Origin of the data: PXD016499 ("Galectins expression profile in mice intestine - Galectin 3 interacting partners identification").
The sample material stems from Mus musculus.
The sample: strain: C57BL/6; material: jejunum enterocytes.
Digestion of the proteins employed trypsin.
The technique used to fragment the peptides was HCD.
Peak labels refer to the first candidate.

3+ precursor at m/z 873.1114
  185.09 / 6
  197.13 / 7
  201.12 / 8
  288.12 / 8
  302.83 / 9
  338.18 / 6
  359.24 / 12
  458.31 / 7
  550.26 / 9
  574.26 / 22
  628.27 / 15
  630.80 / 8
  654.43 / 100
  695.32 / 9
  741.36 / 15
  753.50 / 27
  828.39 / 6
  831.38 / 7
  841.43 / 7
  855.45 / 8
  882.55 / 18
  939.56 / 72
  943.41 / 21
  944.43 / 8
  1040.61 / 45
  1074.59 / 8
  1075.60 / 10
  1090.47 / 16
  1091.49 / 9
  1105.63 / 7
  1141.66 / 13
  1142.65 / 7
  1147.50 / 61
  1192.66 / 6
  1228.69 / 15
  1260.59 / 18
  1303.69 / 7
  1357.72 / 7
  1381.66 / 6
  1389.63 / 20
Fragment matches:
359.24,y3+ +AIR
458.31,y4+ +V
654.43,y6+ +PV
753.50,y7+ +V
882.55,y8+ +E
939.56,y9+ +G
1040.61,y10+ +T
1141.66,y11+ +T
1228.69,y12+ +S
1357.72,y13+ +E
628.27,b5+
741.36,b6+ +L
828.39,b7+ +S
943.41,b8+ +D
1090.47,b9+ +F
1147.50,b10+ +G
574.26,b10++
1260.59,b11+ +L
630.80,b11++
1389.63,b12+ +E
695.32,b12++
197.13,internal VP
201.12,internal LS
288.12,internal TGE
Candidate sequences:
1. (+26.02)-TFSHELSDFGLESTTGEVPVVAIR (75%)